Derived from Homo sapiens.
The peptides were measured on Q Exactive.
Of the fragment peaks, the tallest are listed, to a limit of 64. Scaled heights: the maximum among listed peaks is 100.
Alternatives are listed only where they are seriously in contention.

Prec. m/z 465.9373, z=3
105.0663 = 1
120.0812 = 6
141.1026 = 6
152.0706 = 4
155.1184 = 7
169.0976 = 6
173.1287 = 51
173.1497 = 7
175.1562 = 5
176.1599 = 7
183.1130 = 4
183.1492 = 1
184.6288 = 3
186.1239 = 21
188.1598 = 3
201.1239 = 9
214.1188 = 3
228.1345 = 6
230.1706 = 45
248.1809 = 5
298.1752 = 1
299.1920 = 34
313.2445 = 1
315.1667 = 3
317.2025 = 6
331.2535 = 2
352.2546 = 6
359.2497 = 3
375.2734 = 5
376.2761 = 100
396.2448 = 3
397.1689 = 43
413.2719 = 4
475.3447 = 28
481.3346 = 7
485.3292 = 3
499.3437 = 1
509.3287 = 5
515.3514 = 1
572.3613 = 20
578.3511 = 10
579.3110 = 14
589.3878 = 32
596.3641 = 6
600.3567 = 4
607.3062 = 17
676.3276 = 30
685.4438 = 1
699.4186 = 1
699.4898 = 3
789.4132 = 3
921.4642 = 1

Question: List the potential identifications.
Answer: (tmt)-S(ph)PISINVK(tmt)
Confidence in the match: near certain
Next best: nothing close

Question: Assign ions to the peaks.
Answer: int(IS-CO) 173.1287, int(IS-H2O) 183.1130, int(NV-CO) 186.1239, int(IS) 201.1239, int(NV) 214.1188, int(IN) 228.1345, cleaved tag 230.1706, int(PIS) 298.1752, int(SIN) 315.1667, y1-NH3 359.2497, y1 376.2761, b2-H3PO4 396.2448, b1 397.1689, y2 475.3447, b3-H3PO4 509.3287, y3-NH3 572.3613, a3 579.3110, y3 589.3878, b4-H3PO4 596.3641, b3 607.3062, b4-H2O 676.3276, y4-NH3 685.4438, b5-H2O 789.4132, b6 921.4642

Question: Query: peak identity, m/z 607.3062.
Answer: m/z 607.3062 = b3; the first 3 residues (SPI), charge 1+.

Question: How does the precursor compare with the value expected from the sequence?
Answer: m/z calculated: 465.9386. Resulting error: -2.8 ppm.

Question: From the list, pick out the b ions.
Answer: b1, b3 and b6.

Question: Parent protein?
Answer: Cyclin-L1 (CCNL1, Q9UK58), residues 352 to 359.